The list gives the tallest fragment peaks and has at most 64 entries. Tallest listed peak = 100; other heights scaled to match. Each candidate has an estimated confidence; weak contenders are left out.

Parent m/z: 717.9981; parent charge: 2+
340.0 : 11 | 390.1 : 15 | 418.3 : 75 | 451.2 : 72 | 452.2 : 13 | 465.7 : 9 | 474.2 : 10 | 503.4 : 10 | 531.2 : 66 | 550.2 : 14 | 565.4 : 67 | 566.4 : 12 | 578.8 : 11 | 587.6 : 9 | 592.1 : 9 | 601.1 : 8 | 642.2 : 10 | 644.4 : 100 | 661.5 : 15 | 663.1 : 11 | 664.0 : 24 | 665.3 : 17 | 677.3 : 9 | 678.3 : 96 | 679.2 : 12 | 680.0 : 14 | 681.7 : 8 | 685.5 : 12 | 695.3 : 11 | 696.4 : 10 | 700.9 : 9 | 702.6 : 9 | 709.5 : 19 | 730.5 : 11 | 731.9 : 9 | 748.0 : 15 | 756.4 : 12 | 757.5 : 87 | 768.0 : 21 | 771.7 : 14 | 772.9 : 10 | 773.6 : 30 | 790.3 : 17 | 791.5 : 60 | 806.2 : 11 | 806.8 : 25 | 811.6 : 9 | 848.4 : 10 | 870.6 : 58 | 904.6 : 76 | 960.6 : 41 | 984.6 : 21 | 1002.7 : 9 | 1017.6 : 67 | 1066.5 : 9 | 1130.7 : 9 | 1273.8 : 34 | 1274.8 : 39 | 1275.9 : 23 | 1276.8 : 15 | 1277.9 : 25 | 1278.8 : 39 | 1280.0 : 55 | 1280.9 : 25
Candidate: [iTRAQ8plex]-LILILNK[iTRAQ8plex], probability 80%; alternatively [iTRAQ8plex]-LLLLLNK[iTRAQ8plex], probability 10%; alternatively [iTRAQ8plex]-LIILLNK[iTRAQ8plex], probability 10%
Measured neutral mass: 1433.982 Da
Labelled peaks, assuming the first: 451.2 is y1; 565.4 is y2; 678.3 is y3; 791.5 is y4; 904.6 is y5; 1017.6 is y6; 418.3 is b1; 531.2 is b2; 644.4 is b3; 757.5 is b4; 870.6 is b5; 984.6 is b6; 503.4 is a2; 452.2 is y1+i; 566.4 is y2+i; 679.2 is y3+i

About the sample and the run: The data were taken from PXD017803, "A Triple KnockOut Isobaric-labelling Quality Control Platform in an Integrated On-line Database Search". The sample was obtained from Saccharomyces cerevisiae. Cleaved with trypsin. Fragmentation was done with CID. The fragment scans are low resolution (about ±0.5 m/z).